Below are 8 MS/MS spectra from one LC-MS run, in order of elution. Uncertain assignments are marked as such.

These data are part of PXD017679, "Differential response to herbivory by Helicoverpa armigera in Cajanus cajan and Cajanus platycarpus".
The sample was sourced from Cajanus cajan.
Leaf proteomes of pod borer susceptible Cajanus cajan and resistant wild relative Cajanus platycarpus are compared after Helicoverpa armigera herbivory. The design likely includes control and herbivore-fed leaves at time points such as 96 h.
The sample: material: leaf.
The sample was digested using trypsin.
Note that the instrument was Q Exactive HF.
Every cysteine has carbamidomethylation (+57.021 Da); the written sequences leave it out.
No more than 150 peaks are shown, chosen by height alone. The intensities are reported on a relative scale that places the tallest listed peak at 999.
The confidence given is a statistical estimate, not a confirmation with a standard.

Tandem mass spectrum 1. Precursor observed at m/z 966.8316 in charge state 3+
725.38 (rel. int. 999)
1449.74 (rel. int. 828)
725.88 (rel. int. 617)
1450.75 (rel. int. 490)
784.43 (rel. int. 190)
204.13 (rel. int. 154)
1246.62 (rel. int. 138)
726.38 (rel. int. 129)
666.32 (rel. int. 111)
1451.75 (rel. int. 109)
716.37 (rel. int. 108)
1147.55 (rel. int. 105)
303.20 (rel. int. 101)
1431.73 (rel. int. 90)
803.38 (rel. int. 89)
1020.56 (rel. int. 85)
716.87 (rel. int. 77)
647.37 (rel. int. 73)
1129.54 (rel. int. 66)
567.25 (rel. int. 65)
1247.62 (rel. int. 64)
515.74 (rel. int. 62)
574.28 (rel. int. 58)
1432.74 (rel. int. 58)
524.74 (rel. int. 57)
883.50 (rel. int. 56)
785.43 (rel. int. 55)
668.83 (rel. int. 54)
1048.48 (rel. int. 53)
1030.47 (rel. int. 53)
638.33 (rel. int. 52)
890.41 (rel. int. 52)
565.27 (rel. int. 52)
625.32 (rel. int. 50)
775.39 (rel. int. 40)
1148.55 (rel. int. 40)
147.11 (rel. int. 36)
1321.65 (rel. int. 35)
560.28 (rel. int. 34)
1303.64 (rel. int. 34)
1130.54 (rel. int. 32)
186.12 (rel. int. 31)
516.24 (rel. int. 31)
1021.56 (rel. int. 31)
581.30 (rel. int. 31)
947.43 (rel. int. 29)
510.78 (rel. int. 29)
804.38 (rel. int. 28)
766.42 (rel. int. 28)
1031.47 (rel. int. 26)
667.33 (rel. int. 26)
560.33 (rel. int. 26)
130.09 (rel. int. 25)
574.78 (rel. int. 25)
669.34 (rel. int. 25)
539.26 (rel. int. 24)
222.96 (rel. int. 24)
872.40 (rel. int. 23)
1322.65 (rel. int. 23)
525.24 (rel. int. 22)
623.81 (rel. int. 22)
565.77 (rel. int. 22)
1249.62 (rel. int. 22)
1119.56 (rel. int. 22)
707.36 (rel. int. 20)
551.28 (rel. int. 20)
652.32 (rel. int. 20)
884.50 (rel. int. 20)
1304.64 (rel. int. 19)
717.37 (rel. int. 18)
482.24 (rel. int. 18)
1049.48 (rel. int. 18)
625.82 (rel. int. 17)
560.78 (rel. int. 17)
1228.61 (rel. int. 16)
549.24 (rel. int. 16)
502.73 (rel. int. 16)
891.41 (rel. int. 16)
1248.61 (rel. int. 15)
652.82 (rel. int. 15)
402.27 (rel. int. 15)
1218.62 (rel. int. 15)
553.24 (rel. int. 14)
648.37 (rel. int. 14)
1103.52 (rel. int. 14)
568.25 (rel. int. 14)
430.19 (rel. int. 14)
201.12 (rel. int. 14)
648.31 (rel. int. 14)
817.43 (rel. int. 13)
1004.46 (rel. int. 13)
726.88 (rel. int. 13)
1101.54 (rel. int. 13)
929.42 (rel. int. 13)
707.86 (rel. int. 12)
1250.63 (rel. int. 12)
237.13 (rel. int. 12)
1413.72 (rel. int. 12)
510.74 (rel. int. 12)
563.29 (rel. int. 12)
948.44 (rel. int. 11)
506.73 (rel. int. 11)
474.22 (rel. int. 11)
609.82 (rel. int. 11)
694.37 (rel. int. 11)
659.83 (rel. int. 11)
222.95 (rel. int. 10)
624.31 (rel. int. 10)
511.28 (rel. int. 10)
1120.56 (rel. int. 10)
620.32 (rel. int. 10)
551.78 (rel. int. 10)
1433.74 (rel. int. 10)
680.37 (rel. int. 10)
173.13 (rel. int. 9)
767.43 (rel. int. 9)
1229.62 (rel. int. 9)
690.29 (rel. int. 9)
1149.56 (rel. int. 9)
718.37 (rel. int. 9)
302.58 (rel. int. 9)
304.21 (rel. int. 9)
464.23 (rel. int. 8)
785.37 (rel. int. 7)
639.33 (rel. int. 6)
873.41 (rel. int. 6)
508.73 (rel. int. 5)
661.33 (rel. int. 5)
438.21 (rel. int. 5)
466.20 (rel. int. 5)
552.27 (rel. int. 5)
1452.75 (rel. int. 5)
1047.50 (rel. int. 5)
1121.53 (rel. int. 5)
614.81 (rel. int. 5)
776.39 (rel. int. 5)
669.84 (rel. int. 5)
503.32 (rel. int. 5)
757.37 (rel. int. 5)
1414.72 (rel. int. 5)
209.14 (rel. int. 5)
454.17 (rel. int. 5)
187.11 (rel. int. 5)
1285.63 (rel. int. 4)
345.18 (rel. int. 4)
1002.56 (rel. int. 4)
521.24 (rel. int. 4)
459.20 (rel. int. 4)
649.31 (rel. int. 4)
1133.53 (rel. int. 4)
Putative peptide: not identified

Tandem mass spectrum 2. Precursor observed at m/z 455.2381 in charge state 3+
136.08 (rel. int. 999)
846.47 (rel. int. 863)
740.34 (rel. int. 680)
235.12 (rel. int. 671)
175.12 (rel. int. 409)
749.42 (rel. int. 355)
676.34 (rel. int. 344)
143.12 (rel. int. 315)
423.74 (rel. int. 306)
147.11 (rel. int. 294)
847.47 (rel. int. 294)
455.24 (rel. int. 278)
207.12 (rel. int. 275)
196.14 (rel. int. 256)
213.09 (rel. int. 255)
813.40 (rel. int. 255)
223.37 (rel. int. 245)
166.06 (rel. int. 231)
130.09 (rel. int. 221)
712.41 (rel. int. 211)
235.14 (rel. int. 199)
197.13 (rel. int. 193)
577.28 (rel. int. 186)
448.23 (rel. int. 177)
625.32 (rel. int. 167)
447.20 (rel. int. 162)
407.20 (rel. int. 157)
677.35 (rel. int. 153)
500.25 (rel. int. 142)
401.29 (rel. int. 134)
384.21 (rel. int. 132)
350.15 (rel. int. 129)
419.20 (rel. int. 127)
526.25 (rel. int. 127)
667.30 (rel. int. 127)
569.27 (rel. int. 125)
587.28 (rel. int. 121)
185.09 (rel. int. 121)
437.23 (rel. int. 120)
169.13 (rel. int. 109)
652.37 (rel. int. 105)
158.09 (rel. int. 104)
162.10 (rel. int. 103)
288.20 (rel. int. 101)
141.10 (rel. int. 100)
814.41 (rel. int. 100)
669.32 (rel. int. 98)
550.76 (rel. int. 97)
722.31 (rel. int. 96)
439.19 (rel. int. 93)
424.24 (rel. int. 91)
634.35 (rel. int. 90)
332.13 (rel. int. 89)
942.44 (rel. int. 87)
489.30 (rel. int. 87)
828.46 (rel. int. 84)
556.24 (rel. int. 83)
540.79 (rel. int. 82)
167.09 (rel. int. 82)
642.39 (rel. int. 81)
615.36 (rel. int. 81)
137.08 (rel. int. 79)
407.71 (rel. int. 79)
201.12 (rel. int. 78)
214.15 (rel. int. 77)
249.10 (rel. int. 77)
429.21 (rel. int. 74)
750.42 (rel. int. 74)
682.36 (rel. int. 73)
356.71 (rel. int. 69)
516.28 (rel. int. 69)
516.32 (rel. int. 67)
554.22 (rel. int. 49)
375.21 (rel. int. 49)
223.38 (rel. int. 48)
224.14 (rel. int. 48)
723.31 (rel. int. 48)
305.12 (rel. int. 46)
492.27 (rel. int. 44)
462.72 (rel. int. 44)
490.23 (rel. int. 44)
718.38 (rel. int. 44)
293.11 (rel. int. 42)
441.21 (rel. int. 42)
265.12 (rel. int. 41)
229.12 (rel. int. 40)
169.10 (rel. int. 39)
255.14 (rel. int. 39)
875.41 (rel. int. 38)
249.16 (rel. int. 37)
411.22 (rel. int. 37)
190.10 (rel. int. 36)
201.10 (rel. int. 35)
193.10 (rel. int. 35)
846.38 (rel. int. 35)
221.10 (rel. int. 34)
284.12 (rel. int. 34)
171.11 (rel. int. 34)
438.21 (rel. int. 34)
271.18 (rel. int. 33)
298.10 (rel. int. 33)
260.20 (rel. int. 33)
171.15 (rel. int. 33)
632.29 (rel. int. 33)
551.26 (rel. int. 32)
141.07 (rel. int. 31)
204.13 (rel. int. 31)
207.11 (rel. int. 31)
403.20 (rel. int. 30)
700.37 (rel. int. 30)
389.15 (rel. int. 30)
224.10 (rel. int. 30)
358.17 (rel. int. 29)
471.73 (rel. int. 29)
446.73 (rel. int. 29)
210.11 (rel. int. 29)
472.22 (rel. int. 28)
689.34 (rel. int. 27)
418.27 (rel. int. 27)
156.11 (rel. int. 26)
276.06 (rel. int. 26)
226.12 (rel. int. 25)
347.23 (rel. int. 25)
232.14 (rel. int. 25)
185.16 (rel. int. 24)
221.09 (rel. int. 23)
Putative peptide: no confident match

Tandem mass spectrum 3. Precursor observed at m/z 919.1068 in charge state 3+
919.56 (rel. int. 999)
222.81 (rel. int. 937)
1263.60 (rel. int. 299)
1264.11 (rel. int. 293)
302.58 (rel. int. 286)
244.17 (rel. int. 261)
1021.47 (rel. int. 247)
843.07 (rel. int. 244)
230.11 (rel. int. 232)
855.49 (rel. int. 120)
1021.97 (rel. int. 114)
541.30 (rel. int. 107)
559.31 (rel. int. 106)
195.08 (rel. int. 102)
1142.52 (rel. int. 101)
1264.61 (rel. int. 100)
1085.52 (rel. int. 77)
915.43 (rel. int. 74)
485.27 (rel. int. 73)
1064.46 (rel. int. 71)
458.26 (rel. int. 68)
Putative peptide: TQPGTTKPDEGDRHPYSIIECEPK
Match probability: 60%
Fragment ions: 244.17 is y2, 915.43 is y15++, 1021.47 is y17++, 1085.52 is y18++, 1263.60 is y22++, 230.11 is b2, 485.27 is PGTTK internal, 1021.97 is y17++ 13C, 1264.11 is y22++ 13C, 1264.61 is y22++ 13C2

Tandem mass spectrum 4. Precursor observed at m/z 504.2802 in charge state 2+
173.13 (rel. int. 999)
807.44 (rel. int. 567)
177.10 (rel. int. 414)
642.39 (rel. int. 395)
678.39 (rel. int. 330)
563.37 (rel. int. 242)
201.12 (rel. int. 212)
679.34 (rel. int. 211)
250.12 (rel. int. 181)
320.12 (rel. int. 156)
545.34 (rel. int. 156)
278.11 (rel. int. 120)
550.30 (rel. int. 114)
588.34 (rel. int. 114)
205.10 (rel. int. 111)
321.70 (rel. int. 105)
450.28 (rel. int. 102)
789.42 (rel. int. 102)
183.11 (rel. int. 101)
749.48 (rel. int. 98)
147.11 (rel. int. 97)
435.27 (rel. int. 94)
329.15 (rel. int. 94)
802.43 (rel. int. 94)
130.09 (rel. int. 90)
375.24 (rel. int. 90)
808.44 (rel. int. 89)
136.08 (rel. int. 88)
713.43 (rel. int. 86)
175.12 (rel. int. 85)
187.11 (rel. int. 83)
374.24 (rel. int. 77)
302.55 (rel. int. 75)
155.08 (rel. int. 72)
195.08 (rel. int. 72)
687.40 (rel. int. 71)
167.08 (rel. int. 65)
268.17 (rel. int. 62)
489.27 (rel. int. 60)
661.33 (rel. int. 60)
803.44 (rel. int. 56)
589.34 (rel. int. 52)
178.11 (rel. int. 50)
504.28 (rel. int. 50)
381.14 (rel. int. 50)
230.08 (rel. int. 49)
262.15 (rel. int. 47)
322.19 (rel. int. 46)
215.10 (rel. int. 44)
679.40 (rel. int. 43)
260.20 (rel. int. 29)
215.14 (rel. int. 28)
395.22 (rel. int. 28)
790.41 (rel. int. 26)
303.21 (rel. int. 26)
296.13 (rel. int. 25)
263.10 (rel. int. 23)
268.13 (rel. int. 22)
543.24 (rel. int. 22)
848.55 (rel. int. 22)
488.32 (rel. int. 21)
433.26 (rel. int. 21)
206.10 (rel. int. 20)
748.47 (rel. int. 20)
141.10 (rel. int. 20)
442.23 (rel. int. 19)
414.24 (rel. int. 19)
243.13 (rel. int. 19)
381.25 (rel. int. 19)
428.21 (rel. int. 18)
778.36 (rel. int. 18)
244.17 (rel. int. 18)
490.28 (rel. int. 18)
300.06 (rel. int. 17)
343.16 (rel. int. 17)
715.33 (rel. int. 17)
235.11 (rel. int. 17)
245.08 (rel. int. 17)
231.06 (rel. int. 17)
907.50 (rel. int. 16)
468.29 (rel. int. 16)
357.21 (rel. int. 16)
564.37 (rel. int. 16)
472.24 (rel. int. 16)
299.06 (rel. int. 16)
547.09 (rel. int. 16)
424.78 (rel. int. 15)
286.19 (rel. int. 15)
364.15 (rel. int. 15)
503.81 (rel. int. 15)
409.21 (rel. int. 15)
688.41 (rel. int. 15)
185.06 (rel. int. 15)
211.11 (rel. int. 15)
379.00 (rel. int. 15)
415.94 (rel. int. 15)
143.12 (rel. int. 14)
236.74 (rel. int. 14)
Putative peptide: SLEDIFRK
Match probability: 98%
PTMs: none | Bond coverage: 6 of 7 | Organism: Cajanus cajan
Fragment ions: 147.11 is y1, 303.21 is y2, 450.28 is y3, 563.37 is y4, 678.39 is y5, 807.44 is y6, 201.12 is b2, 130.09 is y1-NH3, 286.19 is y2-NH3, 433.26 is y3-NH3, 789.42 is y6-H2O, 790.41 is y6-NH3, 395.22 is y6-H2O++, 183.11 is b2-H2O, 173.13 is a2, 504.28 is precursor++, 564.37 is y4 13C, 679.40 is y5 13C, 808.44 is y6 13C
Further peaks fit a co-eluting peptide: GFDVVDNIK [z=2] - 205.10 is b2, 260.20 is y2, 320.12 is b3, 374.24 is y3, 489.27 is y4, 588.34 is y5, 687.40 is y6, 802.43 is y7

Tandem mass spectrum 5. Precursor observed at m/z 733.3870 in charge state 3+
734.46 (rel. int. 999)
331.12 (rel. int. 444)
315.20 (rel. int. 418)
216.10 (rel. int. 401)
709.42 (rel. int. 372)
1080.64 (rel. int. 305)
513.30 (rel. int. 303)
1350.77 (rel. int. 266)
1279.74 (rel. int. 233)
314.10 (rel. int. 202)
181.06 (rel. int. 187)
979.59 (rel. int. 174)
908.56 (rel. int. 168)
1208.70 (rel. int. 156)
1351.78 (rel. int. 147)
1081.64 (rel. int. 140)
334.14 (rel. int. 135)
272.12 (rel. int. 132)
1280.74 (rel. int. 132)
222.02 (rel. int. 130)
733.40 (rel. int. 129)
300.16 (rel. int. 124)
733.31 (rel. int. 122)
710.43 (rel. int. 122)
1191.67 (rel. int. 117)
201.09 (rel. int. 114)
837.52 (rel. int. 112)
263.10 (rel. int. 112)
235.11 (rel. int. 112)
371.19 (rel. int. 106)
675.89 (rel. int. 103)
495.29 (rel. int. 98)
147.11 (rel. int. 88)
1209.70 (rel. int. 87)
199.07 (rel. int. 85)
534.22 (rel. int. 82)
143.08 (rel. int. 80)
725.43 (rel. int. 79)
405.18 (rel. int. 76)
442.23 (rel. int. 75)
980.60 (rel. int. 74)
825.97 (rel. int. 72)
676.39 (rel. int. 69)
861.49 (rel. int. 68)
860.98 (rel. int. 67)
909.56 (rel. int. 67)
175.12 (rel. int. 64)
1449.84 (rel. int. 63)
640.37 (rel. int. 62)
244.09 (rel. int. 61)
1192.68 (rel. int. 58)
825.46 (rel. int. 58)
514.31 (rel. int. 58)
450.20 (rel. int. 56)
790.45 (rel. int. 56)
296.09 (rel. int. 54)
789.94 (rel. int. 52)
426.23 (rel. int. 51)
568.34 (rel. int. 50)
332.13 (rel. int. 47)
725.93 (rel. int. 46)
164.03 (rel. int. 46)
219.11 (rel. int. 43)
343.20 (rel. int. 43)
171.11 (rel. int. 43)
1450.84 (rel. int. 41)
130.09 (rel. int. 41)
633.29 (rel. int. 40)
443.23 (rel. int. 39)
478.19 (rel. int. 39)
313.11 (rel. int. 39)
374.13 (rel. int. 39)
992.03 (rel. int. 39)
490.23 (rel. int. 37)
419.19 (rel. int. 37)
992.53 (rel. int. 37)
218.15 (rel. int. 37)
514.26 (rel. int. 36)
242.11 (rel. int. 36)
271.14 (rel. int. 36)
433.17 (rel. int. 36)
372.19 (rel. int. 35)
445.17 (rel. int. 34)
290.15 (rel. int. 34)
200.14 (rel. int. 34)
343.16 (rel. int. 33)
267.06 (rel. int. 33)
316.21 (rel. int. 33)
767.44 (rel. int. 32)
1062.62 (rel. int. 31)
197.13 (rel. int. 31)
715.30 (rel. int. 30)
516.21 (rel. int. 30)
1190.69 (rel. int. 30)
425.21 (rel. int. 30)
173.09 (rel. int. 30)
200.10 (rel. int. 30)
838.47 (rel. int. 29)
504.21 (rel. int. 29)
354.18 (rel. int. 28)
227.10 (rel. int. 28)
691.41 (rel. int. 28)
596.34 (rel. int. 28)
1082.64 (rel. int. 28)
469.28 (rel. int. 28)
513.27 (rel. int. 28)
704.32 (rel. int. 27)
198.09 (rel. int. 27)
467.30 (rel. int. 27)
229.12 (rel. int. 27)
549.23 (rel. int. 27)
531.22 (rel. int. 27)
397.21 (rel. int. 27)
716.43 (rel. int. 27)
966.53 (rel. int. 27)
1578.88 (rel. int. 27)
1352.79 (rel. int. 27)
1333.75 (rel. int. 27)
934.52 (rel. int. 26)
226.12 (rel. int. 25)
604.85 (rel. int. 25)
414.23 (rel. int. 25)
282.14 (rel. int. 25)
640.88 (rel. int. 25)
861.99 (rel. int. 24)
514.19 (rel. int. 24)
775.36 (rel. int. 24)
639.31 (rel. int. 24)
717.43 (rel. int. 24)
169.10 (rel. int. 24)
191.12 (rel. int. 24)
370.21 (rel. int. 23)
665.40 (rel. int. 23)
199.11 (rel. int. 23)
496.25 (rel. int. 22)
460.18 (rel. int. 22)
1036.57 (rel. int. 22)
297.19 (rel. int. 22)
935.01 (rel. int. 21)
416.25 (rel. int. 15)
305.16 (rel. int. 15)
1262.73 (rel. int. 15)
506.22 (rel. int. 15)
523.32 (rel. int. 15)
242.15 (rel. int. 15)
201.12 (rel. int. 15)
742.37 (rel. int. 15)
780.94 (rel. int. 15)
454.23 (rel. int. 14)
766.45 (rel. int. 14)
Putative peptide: no reliable match

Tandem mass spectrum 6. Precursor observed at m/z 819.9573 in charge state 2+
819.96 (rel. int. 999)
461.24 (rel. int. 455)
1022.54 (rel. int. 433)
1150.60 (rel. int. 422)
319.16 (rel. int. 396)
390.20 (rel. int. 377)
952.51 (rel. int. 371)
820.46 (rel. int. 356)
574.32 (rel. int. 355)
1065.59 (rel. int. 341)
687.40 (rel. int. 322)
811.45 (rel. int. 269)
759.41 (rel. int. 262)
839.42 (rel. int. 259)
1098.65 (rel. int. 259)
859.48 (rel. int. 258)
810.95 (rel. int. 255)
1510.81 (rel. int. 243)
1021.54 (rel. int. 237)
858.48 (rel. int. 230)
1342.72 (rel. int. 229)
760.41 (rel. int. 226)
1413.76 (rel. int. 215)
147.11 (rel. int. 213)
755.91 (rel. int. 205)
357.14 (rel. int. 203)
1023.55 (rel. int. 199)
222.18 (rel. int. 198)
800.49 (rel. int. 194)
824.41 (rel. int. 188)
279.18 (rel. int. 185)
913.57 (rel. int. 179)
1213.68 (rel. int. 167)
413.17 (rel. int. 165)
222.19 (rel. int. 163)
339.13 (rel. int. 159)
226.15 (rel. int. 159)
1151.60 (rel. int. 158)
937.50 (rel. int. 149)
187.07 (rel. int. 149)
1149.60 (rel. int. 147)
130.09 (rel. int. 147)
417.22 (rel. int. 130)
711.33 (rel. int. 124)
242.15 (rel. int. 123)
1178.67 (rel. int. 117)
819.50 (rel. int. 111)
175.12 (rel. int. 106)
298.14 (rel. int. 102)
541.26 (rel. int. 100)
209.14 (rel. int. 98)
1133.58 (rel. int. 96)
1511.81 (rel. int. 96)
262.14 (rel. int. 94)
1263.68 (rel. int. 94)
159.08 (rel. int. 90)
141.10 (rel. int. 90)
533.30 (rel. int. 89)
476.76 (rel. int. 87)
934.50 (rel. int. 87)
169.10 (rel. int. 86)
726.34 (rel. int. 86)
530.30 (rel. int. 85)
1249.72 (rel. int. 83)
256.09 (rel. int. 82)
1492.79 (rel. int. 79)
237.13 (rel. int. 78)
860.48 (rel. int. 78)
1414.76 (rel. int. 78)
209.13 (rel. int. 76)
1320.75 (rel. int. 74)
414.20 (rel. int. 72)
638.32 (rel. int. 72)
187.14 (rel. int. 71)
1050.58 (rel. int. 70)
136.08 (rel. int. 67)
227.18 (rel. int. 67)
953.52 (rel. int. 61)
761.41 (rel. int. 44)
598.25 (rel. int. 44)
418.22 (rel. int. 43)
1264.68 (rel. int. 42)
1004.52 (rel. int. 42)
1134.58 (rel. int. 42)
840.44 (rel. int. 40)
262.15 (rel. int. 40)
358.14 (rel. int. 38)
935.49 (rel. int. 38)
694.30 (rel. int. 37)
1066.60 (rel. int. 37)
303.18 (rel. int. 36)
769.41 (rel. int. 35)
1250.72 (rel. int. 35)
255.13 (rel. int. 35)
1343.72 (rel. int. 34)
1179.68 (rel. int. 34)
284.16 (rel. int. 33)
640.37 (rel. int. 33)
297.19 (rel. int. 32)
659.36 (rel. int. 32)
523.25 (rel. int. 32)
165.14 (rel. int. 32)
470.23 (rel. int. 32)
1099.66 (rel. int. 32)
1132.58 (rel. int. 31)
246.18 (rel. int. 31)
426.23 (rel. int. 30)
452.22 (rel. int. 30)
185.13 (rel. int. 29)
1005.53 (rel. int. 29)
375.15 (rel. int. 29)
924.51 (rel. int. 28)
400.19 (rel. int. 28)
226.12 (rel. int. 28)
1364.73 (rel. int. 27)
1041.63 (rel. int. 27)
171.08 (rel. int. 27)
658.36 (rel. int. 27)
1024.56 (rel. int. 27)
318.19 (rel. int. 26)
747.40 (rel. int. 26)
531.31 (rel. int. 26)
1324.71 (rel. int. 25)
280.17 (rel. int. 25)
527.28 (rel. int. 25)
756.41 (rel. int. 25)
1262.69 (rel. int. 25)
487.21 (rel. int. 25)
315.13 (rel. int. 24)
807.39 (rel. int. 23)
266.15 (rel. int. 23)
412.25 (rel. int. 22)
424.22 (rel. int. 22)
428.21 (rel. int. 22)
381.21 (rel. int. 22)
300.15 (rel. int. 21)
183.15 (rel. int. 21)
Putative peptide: QLPSDLPLASQVKDK
Match probability: 40%
Fragment ions: 147.11 is y1, 262.14 is y2, 1098.65 is y10, 1213.68 is y11, 242.15 is b2, 426.23 is b4, 541.26 is b5, 1022.54 is b10, 1150.60 is b11, 1492.79 is b14, 130.09 is y1-NH3, 523.25 is b5-H2O, 1133.58 is b11-NH3, 810.95 is precursor-H2O++, 819.96 is precursor++, 811.45 is precursor-H2O++ 13C, 820.46 is precursor++ 13C, 1023.55 is b10 13C, 1024.56 is b10 13C2, 1099.66 is y10 13C, 1134.58 is b11-NH3 13C, 1151.60 is b11 13C

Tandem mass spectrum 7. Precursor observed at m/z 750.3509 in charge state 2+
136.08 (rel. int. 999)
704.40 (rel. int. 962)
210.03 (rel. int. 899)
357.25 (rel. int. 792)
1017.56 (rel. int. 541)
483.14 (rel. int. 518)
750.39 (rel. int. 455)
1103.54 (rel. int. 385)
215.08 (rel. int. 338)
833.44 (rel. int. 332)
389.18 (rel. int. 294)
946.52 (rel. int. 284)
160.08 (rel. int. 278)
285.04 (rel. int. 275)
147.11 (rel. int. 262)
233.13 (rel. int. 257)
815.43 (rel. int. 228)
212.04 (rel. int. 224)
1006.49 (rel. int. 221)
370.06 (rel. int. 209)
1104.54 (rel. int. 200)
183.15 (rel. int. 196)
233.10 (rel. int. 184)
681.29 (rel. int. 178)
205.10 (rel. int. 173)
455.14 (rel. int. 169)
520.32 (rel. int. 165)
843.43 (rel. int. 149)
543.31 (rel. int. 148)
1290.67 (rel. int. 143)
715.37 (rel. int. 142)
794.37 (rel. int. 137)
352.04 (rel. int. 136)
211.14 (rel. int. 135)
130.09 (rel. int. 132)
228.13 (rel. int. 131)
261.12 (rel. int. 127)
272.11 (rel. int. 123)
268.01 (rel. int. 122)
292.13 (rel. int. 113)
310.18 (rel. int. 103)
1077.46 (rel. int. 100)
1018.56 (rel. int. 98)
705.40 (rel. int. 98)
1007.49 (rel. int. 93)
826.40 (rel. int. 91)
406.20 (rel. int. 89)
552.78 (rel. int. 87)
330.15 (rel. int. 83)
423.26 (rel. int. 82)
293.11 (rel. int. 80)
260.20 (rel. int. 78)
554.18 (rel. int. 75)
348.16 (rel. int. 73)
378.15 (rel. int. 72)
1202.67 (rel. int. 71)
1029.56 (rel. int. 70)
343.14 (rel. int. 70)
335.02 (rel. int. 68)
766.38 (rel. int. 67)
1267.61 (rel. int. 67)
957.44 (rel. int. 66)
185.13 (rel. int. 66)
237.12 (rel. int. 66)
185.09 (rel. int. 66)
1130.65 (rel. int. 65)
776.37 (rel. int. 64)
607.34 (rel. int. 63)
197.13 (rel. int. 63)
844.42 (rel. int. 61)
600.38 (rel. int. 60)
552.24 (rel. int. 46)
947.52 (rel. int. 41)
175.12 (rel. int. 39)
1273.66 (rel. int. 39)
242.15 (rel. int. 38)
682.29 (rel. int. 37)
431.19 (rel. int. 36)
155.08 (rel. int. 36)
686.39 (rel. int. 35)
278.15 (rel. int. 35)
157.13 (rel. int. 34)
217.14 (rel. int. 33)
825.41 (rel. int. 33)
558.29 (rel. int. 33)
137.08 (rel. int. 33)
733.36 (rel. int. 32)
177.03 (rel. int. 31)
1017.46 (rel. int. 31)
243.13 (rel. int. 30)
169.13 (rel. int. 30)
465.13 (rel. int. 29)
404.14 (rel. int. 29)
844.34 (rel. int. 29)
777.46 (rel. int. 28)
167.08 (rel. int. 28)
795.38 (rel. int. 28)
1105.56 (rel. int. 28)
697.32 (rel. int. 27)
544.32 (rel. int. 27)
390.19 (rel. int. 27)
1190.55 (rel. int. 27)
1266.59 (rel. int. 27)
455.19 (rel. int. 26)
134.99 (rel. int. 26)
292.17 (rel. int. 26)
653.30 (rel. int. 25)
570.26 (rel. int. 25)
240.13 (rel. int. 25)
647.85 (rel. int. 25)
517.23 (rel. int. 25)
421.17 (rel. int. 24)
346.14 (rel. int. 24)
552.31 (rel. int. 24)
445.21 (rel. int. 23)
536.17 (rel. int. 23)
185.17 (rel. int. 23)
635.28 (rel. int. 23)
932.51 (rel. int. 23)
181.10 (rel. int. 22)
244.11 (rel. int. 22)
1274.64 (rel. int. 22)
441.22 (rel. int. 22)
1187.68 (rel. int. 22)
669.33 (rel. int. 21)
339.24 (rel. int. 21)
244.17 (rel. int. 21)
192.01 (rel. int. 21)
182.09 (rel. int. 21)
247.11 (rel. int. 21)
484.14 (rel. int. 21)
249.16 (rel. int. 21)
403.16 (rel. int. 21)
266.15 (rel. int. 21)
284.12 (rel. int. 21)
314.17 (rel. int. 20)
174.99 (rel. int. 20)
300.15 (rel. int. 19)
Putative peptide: no confident match

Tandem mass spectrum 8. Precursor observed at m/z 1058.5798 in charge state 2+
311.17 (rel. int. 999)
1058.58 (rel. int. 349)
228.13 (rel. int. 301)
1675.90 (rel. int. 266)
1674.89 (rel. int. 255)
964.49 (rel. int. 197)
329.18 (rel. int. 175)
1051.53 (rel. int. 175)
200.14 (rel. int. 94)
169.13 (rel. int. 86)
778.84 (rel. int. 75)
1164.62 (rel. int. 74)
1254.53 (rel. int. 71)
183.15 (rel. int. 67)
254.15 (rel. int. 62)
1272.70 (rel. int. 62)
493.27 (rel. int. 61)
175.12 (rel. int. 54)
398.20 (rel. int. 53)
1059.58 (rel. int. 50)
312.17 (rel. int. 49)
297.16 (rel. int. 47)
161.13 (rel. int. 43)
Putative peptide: NLTIPVNSIISPTYEEVVK
Match probability: 90%
PTMs: none | Bond coverage: 6 of 18 | Organism: Cajanus cajan
Fragment ions: 964.49 is y8, 1051.53 is y9, 1164.62 is y10, 1674.89 is y15, 228.13 is b2, 329.18 is b3, 311.17 is b3-H2O, 200.14 is a2, 1058.58 is precursor++, 398.20 is PVNS internal, 312.17 is b3-H2O 13C, 1675.90 is y15 13C